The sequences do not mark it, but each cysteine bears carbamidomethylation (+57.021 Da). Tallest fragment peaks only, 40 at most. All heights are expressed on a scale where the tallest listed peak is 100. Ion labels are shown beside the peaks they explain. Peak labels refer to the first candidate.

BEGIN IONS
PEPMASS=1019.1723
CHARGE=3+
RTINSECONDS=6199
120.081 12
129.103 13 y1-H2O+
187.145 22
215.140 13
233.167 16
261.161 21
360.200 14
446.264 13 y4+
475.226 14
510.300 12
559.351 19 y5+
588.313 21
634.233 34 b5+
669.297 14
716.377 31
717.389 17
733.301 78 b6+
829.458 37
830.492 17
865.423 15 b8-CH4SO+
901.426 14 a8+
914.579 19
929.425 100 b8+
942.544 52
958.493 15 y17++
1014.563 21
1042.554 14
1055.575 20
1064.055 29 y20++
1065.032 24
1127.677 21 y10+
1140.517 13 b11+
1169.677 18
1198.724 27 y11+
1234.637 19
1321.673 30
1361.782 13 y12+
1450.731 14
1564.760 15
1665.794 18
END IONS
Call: M[Oxidation]ADHYVPVPGGPNN[Deamidated]NNYANVELILDIAK (long shot) or M[Oxidation]ADHYVPVPGGPNNNN[Deamidated]YANVELILDIAK (long shot) or M[Oxidation]ADHYVPVPGGPN[Deamidated]NNNYANVELILDIAK (long shot) or M[Oxidation]ADHYVPVPGGPNNN[Deamidated]NYANVELILDIAK (long shot)
The site of the modification is ambiguous.
Protein: Acetyl-CoA carboxylase 1 (ACACA, Q13085)
Position in protein: 171-198
Observed mass: 3054.495 Da

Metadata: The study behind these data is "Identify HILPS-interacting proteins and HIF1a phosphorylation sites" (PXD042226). Material from Homo sapiens was analysed. Recorded for this sample: material: RNA pull-down eluate; treatment: bait: biotinylated antisense HILPS RNA (control). Enzyme: trypsin. Recorded with HCD fragmentation (instrument: Q Exactive).